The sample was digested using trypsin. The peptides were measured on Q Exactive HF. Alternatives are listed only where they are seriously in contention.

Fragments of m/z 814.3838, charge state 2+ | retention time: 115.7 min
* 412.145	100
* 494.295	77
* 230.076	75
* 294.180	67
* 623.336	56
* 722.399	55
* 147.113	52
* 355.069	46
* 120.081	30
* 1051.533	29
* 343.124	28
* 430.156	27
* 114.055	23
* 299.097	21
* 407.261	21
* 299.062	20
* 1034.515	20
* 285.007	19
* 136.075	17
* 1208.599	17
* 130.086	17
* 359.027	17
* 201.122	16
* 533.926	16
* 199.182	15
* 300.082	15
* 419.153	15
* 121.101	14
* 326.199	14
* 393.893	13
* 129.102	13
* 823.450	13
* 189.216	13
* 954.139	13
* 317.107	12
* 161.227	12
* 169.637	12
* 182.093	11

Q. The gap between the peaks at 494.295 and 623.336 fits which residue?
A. Delta = 129.041; match: glutamate (E) (residue mass 129.043).

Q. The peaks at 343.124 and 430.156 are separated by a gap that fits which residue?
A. Subtraction gives 87.032, which matches the residue mass of serine (S) (87.032).

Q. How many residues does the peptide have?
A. 14 residues.

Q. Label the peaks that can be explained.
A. 147.11 y1 | 294.18 y2 | 407.26 y3 | 494.30 y4 | 623.34 y5 | 722.40 y6 | 823.45 y7 | 1051.53 y9 | 114.06 b1 | 343.12 b3 | 430.16 b4 | 129.10 y1-18 | 130.09 y1-17 | 1034.52 y9-17 | 412.15 b4-18 | 201.12 int TV | 230.08 int DN | 299.10 int DNS-18 | 317.11 int DNS | 120.08 imm(F)

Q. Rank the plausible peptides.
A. [Acetyl]-ADNSFNNTVESLFK
Certainty: firm
Lower-ranked matches: none

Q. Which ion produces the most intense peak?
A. What appears at m/z 412.145 is b4-18, namely the first 4 residues (ADNS), charge 1+ after loss of water.

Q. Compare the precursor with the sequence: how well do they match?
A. Using the theoretical m/z of 814.3836, one obtains an error of +0.3 ppm.

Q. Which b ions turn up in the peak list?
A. b1, b3 and b4.